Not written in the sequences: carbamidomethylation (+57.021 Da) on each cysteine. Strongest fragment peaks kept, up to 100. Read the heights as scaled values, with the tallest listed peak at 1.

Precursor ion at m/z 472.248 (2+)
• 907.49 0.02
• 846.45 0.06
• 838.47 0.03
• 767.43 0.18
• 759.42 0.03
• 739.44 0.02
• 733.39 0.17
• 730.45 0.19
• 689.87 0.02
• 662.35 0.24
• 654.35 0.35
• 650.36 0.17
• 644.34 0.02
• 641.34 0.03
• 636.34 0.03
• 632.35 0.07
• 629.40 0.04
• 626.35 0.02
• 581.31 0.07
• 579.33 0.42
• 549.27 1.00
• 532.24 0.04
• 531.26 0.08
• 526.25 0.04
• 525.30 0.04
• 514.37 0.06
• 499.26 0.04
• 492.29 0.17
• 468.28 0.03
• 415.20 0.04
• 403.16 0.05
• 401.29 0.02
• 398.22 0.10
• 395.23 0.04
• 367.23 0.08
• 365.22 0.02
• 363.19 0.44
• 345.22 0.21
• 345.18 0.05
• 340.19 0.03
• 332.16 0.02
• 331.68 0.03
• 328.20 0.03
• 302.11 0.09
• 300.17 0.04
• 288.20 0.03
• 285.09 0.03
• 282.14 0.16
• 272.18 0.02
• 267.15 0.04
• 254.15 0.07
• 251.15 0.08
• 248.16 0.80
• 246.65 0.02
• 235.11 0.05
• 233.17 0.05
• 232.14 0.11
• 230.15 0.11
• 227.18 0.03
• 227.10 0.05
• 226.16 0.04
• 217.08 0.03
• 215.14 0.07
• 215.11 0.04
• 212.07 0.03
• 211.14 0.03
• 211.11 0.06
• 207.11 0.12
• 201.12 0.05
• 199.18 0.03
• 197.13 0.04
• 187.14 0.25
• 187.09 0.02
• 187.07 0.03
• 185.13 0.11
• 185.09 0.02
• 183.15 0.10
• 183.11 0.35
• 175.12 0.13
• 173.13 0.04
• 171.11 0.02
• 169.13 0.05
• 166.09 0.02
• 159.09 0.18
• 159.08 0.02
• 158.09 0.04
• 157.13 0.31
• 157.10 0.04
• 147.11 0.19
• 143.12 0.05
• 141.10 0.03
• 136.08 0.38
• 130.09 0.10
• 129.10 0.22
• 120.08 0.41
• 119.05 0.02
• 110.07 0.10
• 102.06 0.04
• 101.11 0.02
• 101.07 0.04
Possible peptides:
1. (-17.03)-QVALWDTK - high
Elemental formula: C44H66N10O13 | Intensity explained: 44% | Bond coverage: 6 of 7 | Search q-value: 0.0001 | Source protein: Coronin-1A (Coro1a, O89053) | Protein positions: 246-253 | Taxon: Mus musculus | Order not fixed by the main ion series: Q1-V2
Labelled peaks: 147.11 [y1+], 248.16 [y2+], 363.19 [y3+], 549.27 [y4+], 662.35 [y5+], 331.68 [y5++], 733.39 [y6+], 211.11 [b2+], 282.14 [b3+], 395.23 [b4+], 581.31 [b5+], 129.10 [y1-H2O+], 130.09 [y1-NH3+], 230.15 [y2-H2O+], 345.18 [y3-H2O+], 531.26 [y4-H2O+], 532.24 [y4-NH3+], 644.34 [y5-H2O+], 183.11 [a2+], 254.15 [a3+], 367.23 [a4+], 403.16 [int. WDT], 415.20 [int. LWD], 101.07 [imm Q], 101.11 [imm K], 159.09 [imm W]
Another precursor seems to contribute: KPELGELASFLGR [z=3] - 175.12 [y1+], 226.16 [b2+], 232.14 [y2+], 345.22 [y3+], 468.28 [b4+], 492.29 [y4+], 525.30 [b5+], 579.33 [y5+], 650.36 [y6+], 654.35 [b6+], 767.43 [b7+], 838.47 [b8+]

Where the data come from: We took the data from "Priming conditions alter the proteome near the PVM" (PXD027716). The sample is from Mus musculus. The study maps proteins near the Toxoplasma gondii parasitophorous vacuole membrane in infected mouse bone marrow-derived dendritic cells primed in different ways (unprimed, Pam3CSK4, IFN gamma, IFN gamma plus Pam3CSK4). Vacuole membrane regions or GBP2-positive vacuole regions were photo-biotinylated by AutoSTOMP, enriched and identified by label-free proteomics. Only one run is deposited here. The sample: strain: T. gondii ME49 expressing GFP and luciferase; material: bone marrow-derived dendritic cells; treatment: Toxoplasma gondii infection; time: 2 h post-infection. Enzyme: trypsin. The spectra come from Q Exactive HF, and fragmentation was by HCD.